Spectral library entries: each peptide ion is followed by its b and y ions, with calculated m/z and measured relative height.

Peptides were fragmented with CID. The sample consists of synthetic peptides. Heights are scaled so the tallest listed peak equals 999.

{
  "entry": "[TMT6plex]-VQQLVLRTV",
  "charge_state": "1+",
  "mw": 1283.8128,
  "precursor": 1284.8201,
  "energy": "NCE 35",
  "mz_array": [457.297, 488.319, 585.356, 587.388, 698.440, 700.472, 797.508, 828.530, 910.592, 956.589, 1066.693, 1167.741],
  "intensity_array": [120, 10, 420, 20, 719, 50, 999, 50, 659, 50, 480, 220],
  "label": ["b2+", "y4+", "b3+", "y5+", "b4+", "y6+", "b5+", "y7+", "b6+", "y8+", "b7+", "b8+"]
}

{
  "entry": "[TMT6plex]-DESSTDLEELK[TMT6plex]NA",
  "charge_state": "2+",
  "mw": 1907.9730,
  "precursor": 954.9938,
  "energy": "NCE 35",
  "mz_array": [345.197, 474.240, 561.272, 648.304, 674.440, 749.352, 803.482, 853.448, 864.378, 910.470, 932.525, 977.462, 1045.609, 1106.505, 1160.636, 1235.548, 1261.684, 1348.632, 1435.748, 1564.790],
  "intensity_array": [140, 150, 240, 70, 220, 60, 220, 490, 999, 909, 240, 120, 749, 240, 120, 260, 100, 220, 160, 100],
  "label": ["b1+", "b2+", "b3+", "b4+", "y4+", "b5+", "y5+", "b11++", "b6+", "b12++", "y6+", "b7+", "y7+", "b8+", "y8+", "b9+", "y9+", "b10+", "y11+", "y12+"]
}

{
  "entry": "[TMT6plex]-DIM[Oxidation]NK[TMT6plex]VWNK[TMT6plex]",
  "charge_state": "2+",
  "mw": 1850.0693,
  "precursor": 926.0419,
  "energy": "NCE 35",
  "mz_array": [345.197, 376.276, 458.281, 490.319, 605.317, 623.887, 676.398, 681.386, 697.405, 719.360, 738.408, 753.947, 775.466, 1076.617, 1132.724, 1175.686, 1246.767, 1361.765, 1393.803, 1475.808, 1506.887],
  "intensity_array": [118, 140, 64, 150, 21, 54, 333, 43, 43, 32, 97, 999, 161, 86, 43, 129, 75, 64, 32, 54, 32],
  "label": ["b1+", "y1+", "b2+", "y2+", "b3+", "y6++", "y3+", "b7++", "y7++", "b4+", "b8++", "y8++", "y4+", "b5+", "y5+", "b6+", "y6+", "b7+", "y7+", "b8+", "y8+"]
}

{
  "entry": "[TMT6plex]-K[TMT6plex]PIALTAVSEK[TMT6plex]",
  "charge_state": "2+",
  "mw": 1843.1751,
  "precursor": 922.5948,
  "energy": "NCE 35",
  "mz_array": [376.276, 505.318, 541.871, 577.389, 587.428, 592.350, 626.923, 670.439, 684.481, 691.419, 762.456, 797.565, 863.504, 868.602, 976.588, 981.686, 1047.625, 1082.734, 1153.771, 1160.709, 1252.839, 1257.762, 1339.871, 1468.914],
  "intensity_array": [140, 50, 20, 30, 699, 240, 10, 10, 20, 90, 90, 80, 130, 100, 90, 80, 90, 60, 90, 20, 150, 999, 40, 80],
  "label": ["y1+", "y2+", "b6++", "b7++", "b1+", "y3+", "b8++", "b9++", "b2+", "y4+", "y5+", "b3+", "y6+", "b4+", "y7+", "b5+", "y8+", "b6+", "b7+", "y9+", "b8+", "y10+", "b9+", "b10+"]
}

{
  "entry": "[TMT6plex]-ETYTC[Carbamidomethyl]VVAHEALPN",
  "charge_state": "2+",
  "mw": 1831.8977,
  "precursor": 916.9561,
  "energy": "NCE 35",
  "mz_array": [645.821, 680.336, 710.342, 745.861, 802.403, 850.442, 884.402, 983.471, 1082.539, 1153.576, 1290.635, 1490.715, 1603.799],
  "intensity_array": [70, 10, 190, 839, 999, 60, 20, 20, 50, 70, 20, 10, 30],
  "label": ["b9++", "y6+", "b10++", "b11++", "b12++", "y8+", "b5+", "b6+", "b7+", "b8+", "b9+", "b11+", "b12+"]
}

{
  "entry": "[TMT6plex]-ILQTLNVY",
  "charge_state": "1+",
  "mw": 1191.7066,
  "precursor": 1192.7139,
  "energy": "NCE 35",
  "mz_array": [343.254, 456.338, 584.397, 685.445, 798.529, 912.572, 1011.640],
  "intensity_array": [160, 519, 799, 759, 719, 999, 959],
  "label": ["b1+", "b2+", "b3+", "b4+", "b5+", "b6+", "b7+"]
}

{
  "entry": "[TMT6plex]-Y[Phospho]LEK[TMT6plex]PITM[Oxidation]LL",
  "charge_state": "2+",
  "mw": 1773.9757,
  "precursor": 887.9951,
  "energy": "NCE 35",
  "mz_array": [392.221, 473.200, 493.269, 585.322, 586.284, 595.357, 641.864, 651.899, 692.388, 703.406, 715.327, 765.906, 822.448, 1060.664, 1072.584, 1189.706, 1282.721, 1302.790],
  "intensity_array": [20, 90, 60, 30, 80, 10, 639, 20, 100, 490, 400, 440, 819, 250, 999, 40, 130, 50],
  "label": ["y3+", "b1+", "y4+", "b5++", "b2+", "y8++", "b6++", "y9++", "b7++", "y6+", "b3+", "b8++", "b9++", "y7+", "b4+", "y8+", "b6+", "y9+"]
}